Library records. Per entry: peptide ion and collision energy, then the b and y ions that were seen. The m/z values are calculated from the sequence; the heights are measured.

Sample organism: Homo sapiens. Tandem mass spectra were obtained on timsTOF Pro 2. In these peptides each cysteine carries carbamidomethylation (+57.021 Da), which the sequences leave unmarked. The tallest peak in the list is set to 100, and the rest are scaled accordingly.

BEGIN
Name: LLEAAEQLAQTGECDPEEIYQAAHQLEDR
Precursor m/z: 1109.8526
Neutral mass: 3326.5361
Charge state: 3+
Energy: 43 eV
    Peak m/z    INTENSITY          Ion
--------------------------------------
     356.218           39           b3
     419.188           53           y3
     427.255           35           b4
     498.292           73           b5
     532.273           55           y4
     615.797           59       y10^2+
     627.335           43           b6
     660.331           34           y5
     736.860           30       y12^2+
     755.393           97           b7
     797.390           21           y6
     849.908           74       y14^2+
     868.427           50           y7
     868.477           49           b8
     907.421           26       y15^2+
     939.464           33           y8
     939.515           23           b9
     987.437           42       y16^2+
    1051.958           88       y17^2+
    1067.523           29           y9
    1067.573           36          b10
    1080.469           50       y18^2+
    1130.992          100       y19^2+
    1168.621           25          b11
    1195.022           60       y20^2+
    1230.540           34       y21^2+
    1230.586           30          y10
    1287.082           73       y22^2+
    1351.112           42       y23^2+
    1354.685           37          b13
    1415.633           33       y24^2+
END

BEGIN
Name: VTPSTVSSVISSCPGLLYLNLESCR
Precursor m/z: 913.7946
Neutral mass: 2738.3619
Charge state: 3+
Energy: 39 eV
    Peak m/z    INTENSITY          Ion
--------------------------------------
     385.208           62           b4
     446.221           75        y7^2+
     486.256           88           b5
     551.224           56           y4
     584.295           54        y9^2+
     672.356          100           b7
     717.874           59       y12^2+
     759.388           31           b8
     778.351           68           y6
     797.889            7       y13^2+
     841.405           61       y14^2+
     858.457           72           b9
     891.435           69           y7
     971.541           66          b10
    1034.514           29       y18^2+
    1054.499           83           y8
    1078.030           61       y19^2+
    1167.583           55           y9
    1270.130           72       y23^2+
    1572.794           57          b16
END

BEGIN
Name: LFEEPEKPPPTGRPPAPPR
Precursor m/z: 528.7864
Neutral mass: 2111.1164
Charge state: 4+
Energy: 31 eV
    Peak m/z    INTENSITY          Ion
--------------------------------------
     369.224           25           y3
     474.772           35        y9^2+
     523.299           49       y10^2+
     537.314           21           y5
     571.825           71       y11^2+
     616.298           65           b5
     620.352          100       y12^2+
     634.367           49           y6
     684.399           37       y13^2+
     748.920           43       y14^2+
     797.447           44       y15^2+
     847.490           31           y8
     948.537           15           y9
    1045.590           28          y10
    1239.696           11          y12
END

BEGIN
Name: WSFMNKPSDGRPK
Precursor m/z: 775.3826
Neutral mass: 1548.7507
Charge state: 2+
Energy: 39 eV
    Peak m/z    INTENSITY          Ion
--------------------------------------
     274.119           88           b2
     421.187           77           b3
     457.288          100           y4
     756.400           93           y7
     794.365           28           b6
     998.538           30           y9
    1093.477           56           b9
END

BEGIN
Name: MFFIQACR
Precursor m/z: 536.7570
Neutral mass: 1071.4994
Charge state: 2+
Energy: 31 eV
    Peak m/z    INTENSITY          Ion
--------------------------------------
     279.116           47           b2
     406.187           66           y3
     426.185           40           b3
     534.245          100           y4
     647.329           72           y5
     794.398           49           y6
     941.466           55           y7
END

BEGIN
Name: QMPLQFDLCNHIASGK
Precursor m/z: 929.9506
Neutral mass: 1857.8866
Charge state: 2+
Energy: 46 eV
    Peak m/z    INTENSITY          Ion
--------------------------------------
     291.166           65           y3
     470.243           22           b4
     475.287           55           y5
     598.302           19           b5
     612.346           84           y6
     886.420           83           y8
     999.504           53           y9
    1261.599          100          y11
    1389.658            9          y12
    1599.795           19          y14
END

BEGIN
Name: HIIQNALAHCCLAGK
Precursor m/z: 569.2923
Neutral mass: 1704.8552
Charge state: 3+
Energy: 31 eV
    Peak m/z    INTENSITY          Ion
--------------------------------------
     364.234           53           b3
     423.191           42        y7^2+
     458.710           92        y8^2+
     499.780           54        b9^2+
     548.286           62           y5
     579.795           71       b10^2+
     606.336           79           b5
     659.811           18       b11^2+
     671.821           38       y12^2+
     677.373           85           b6
     708.317           48           y6
     716.353          100       b12^2+
     728.363           79       y13^2+
     780.382           33       b14^2+
     784.905           68       y14^2+
     790.457           10           b7
     845.376           40           y7
     916.413           95           y8
    1029.497           34           y9
    1214.577           22          y11
END